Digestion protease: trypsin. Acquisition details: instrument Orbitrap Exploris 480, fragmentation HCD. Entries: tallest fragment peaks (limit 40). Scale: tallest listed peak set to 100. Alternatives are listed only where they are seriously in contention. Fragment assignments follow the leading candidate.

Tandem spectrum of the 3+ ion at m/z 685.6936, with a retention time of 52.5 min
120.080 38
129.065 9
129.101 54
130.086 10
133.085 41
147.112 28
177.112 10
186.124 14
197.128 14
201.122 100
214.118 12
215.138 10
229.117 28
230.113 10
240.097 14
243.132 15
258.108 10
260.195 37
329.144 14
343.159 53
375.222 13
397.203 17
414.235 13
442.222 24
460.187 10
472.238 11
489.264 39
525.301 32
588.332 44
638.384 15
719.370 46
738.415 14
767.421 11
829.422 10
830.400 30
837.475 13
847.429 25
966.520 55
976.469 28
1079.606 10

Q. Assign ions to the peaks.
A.
129.101 → y1-H2O
130.086 → y1-NH3
147.112 → y1
186.124 → internal NV-CO
197.128 → internal PV
201.122 → a2
214.118 → internal NV
215.138 → internal EL-CO
229.117 → b2
230.113 → internal EQ-CO
240.097 → internal EQ-H2O
243.132 → internal EL
258.108 → internal EQ
260.195 → y2
329.144 → internal VND
343.159 → b3
375.222 → y3
397.203 → internal PVAE
414.235 → a4
442.222 → b4
460.187 → internal MVND
472.238 → y4-NH3
489.264 → y4
588.332 → y5
719.370 → y6
829.422 → y7-H2O
830.400 → y7-NH3
837.475 → b8
847.429 → y7
966.520 → b9
976.469 → y8
1079.606 → b10

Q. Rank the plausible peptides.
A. DINVKPVAELEQMVNDLK, probability 99%

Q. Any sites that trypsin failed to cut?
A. There are none.